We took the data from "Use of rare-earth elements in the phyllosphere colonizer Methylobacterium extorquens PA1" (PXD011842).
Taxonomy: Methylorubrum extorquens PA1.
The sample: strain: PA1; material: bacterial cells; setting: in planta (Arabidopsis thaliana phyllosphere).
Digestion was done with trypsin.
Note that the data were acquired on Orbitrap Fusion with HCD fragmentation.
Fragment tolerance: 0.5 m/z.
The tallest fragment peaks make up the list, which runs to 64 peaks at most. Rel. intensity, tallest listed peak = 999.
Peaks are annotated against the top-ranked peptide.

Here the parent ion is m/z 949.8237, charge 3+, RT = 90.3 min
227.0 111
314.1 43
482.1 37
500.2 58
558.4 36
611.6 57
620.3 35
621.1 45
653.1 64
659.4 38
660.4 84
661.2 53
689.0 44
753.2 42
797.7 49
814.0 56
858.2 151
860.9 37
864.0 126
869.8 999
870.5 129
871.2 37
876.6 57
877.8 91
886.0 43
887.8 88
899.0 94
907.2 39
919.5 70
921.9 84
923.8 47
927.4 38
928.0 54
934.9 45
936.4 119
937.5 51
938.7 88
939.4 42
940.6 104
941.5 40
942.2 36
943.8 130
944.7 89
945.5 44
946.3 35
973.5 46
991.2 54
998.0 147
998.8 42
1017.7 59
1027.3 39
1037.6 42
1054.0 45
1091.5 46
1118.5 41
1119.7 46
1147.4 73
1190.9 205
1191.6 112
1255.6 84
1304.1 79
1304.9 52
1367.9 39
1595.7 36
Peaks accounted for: 660.4 y6; 620.3 y11(2+); 797.7 y15(2+); 998.0 y19(2+); 1054.0 y20(2+) +I; 1118.5 y21(2+) +E; 1147.4 y22(2+) +G; 1190.9 y23(2+) +S; 1255.6 y24(2+) +E; 869.8 y25(3+) +P; 1367.9 b14; 943.8 precursor-H2O(3+)
Match: AGLPESGEIDLATIAGLHEAELPYGAPR
Probability correct: 0.90
Chemical formula: C126H199N33O42 | Calculated mass: 2846.4450 Da | Precursor mass error: +1.5 ppm | Share of listed intensity explained: 38% | Bonds covered: 11 of 27 | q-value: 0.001 | From protein: ATP phosphoribosyltransferase (hisG, A0A1P8QWN9)